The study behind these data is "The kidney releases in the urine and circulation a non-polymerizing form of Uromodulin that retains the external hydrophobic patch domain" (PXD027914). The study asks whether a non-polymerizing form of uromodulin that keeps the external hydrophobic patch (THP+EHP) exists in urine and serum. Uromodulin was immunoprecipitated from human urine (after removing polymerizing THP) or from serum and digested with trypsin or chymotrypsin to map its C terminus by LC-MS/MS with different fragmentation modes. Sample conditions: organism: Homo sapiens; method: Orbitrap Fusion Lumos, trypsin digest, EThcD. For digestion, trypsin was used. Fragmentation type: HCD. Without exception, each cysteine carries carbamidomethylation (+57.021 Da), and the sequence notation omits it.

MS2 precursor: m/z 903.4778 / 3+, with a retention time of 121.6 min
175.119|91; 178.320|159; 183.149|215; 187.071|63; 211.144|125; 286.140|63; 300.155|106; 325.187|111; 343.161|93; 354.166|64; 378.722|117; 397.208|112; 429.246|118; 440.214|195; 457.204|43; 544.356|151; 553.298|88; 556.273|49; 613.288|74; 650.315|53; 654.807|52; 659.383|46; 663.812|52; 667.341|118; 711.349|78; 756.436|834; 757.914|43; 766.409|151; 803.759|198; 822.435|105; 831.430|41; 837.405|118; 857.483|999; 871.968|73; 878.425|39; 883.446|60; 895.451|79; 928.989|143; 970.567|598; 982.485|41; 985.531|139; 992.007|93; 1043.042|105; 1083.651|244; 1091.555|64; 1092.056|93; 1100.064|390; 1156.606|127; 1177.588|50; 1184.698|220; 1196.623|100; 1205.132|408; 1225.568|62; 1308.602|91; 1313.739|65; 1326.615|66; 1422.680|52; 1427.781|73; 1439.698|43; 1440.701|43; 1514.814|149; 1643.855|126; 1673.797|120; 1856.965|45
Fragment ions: y1+ = 175.119, y4+ = 544.356, y5+ = 659.383, y6+ = 756.436, y6++ = 378.722, y7+ = 857.483, y7++ = 429.246, y8+ = 970.567, y9+ = 1083.651, y10+ = 1184.698, y11+ = 1313.739, y12+ = 1427.781, y13+ = 1514.814, y13++ = 757.914, y14+ = 1643.855, y14++ = 822.435, y15++ = 871.968, y16+ = 1856.965, y16++ = 928.989, y17++ = 985.531, y18++ = 1043.042, y19++ = 1100.064, y20++ = 1156.606, y21++ = 1205.132, y21+++ = 803.759, b2+ = 187.071, b3+ = 300.155, b4+ = 397.208, y19-NH3++ = 1091.555, y21-NH3++ = 1196.623, internal-LP-CO = 183.149, internal-LP = 211.144, internal-PIN = 325.187, internal-IND = 343.161, internal-PIND = 440.214, internal-NDLN = 457.204, internal-PINDL = 553.298, internal-PINDLN = 667.341, y19-NH3++ isotope = 1092.056
Top candidate: ADLPINDLNVESNETLITPDQLKR (prob. 0.99)
Mods: none; Elemental formula: C116H194N32O42; Mass error: +3.2 ppm; Backbone bonds with an ion: 20 of 23; Measured neutral mass: 2707.412 Da; Residues whose order the peaks leave open: A1-D2, Q21-K23